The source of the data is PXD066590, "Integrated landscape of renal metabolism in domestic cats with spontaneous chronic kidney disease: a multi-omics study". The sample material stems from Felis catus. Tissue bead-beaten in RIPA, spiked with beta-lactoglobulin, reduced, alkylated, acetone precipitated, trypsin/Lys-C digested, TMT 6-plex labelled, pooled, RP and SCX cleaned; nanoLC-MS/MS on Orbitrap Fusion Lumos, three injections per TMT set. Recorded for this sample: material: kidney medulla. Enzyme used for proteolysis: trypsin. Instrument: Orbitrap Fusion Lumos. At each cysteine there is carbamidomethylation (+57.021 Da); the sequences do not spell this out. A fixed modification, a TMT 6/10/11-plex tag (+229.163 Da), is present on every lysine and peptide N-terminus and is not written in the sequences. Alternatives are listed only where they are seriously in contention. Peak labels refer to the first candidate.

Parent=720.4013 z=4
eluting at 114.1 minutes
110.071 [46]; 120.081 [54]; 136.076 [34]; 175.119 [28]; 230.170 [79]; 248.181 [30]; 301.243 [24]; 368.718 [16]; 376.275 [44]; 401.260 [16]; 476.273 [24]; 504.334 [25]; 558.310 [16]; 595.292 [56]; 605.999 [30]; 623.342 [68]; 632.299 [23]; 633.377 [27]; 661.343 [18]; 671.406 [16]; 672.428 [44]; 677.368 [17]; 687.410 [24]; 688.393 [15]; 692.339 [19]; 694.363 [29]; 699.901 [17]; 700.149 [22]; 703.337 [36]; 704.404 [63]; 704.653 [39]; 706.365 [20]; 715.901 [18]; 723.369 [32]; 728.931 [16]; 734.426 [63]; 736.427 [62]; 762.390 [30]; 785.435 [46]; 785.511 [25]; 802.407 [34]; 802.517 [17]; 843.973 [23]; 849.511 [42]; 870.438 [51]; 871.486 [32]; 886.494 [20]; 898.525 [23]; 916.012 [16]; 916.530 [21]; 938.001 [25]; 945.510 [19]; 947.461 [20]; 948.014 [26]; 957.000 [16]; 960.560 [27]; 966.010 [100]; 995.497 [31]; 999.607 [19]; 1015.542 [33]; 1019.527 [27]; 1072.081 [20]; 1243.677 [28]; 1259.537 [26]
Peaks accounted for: 110.071 (imm. H), 120.081 (imm. F), 230.170 (whole tag), 301.243 (a1), 376.275 (y1), 476.273 (b2), 504.334 (y2), 605.999 (y11^3), 623.342 (b3), 633.377 (y3), 672.428 (b4-CH4SO), 677.368 (y13^3), 704.404 (p-CH4SO^4), 704.653 (p-CH4SO^4 13C), 715.901 (p-H2O^4), 728.931 (y8^2), 734.426 (y4), 736.427 (b4), 785.511 (b5-CH4SO), 843.973 (y10^2), 849.511 (b5), 871.486 (y5), 948.014 (b12^2), 957.000 (y12-H2O^2), 966.010 (y12^2), 999.607 (b7-CH4SO), 1015.542 (y13^2), 1072.081 (y14^2)
First choice: VM[+15.9949]FLLVDEETDKLHTEQK
Est. probability: 0.99
Chemical formula: C120[13C]12H215N26[15N]3O39S | Calculated mass: 2877.5766 Da | Bond coverage: 14 of 17 | Source protein: PDZ domain-containing protein (PDZK1, A0ABI7ZKX1) | Protein positions: 282-299 | Measured neutral mass: 2877.576 Da | Order not shown by the fragments: V1-M2, E9-T10, D11-K12